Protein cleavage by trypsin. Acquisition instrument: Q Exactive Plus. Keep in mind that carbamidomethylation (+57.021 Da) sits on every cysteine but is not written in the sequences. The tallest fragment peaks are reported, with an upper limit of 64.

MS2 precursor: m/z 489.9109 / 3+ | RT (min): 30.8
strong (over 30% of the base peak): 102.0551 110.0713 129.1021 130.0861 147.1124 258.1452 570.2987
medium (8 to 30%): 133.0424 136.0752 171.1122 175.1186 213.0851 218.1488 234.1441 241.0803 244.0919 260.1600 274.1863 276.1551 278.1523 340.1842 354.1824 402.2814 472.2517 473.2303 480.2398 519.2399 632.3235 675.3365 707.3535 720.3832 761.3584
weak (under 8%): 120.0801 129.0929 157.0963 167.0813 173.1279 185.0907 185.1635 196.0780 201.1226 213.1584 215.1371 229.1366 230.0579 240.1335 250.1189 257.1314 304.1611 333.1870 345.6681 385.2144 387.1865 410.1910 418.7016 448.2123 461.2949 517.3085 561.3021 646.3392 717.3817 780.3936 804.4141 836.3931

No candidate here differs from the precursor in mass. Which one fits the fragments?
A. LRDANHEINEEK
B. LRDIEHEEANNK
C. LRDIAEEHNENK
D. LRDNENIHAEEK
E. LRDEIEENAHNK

(A)

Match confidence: 0.99
Peak identities: 102.06 (Imm-E) | 110.07 (Imm-H) | 129.10 (y1-H2O) | 130.09 (y1-NH3) | 147.11 (y1) | 244.09 (int NE) | 258.15 (y2-H2O) | 276.16 (y2) | 345.67 (b6-NH3²⁺) | 354.18 (b6²⁺) | 385.21 (b3) | 387.19 (y3-H2O) | 410.19 (b7-NH3²⁺) | 418.70 (b7²⁺) | 519.24 (y4) | 570.30 (b5) | 632.32 (y5) | 707.35 (b6) | 761.36 (y6) | 836.39 (b7)